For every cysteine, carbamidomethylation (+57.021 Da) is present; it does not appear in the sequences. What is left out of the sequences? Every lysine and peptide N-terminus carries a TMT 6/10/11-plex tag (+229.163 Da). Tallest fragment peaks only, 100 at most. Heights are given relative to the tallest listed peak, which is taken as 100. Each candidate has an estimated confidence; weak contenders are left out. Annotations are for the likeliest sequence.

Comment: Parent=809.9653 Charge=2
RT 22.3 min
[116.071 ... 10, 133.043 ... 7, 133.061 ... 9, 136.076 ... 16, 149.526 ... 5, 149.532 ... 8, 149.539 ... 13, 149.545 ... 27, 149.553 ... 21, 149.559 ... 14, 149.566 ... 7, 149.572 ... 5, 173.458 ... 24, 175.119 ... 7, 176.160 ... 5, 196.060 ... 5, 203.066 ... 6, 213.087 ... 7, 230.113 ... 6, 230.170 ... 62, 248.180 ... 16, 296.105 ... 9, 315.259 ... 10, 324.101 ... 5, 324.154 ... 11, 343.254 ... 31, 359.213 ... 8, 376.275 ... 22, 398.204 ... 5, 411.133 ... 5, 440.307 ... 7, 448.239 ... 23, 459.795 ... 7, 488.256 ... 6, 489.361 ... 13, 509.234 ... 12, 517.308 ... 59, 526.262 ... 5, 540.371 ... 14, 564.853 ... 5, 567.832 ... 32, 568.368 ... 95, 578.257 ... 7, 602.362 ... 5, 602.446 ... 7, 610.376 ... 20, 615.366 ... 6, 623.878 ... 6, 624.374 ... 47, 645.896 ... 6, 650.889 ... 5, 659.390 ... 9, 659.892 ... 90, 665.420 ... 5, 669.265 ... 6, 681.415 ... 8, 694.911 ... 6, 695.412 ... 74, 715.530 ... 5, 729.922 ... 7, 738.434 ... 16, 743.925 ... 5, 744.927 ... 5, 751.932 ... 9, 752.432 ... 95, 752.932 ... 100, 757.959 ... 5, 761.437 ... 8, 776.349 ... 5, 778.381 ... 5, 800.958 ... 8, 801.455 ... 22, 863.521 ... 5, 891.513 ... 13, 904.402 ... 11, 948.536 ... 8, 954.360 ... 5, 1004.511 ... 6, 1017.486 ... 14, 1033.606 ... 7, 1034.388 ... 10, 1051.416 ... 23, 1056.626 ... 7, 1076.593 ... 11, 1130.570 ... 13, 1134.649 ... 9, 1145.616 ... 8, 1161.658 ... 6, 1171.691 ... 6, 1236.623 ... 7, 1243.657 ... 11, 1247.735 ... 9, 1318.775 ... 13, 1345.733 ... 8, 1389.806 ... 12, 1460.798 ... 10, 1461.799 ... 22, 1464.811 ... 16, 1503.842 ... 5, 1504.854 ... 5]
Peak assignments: 376.28 [y1 +K] | 489.36 [y2 +I] | 602.45 [y3 +I] | 715.53 [y4 +L] | 359.21 [b1 +E] | 488.26 [b2 +E] | 776.35 [b4 +CQ] | 904.40 [b5 +Q] | 1017.49 [b6 +L] | 1130.57 [b7 +I] | 1243.66 [b8 +I] | 800.96 [prec-18^2] | 801.46 [prec-17^2] | 133.04 [imm(C(cam))] | 230.17 [intact tag]
Top hit: EECQQLIIK (very likely, 90%)
Mods: only the fixed ones
Chemical formula: C65[13C]8H125N15[15N]2O21S
Theoretical neutral mass: 1617.9166 Da
Precursor mass error: -0.3 ppm
Matched intensity: 14%
Bond coverage: 7 of 8
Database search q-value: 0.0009
Protein: EF-hand calcium-binding domain-containing protein 6 (EFCAB6, Q5THR3)
Residues: 1362-1370
Precursor neutral mass: 1617.916 Da
Likely also present: LPQPPEGQCYSN, 2+, precursor 809.89. Ions: 133.06 [y1] | 440.31 [b2] | 568.37 [b3] | 665.42 [b4] | 891.51 [b6] | 948.54 [b7] | 954.36 [y8] | 1051.42 [y9] | 1076.59 [b8] | 1236.62 [b9]

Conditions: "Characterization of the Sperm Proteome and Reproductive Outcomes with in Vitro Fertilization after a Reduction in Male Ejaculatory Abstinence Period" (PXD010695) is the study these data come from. The sample originates from Homo sapiens. Sample details: material: sperm from semen; clinical group: normal. Proteins were cut into peptides with trypsin. Spectra were recorded on Orbitrap Fusion using HCD fragmentation.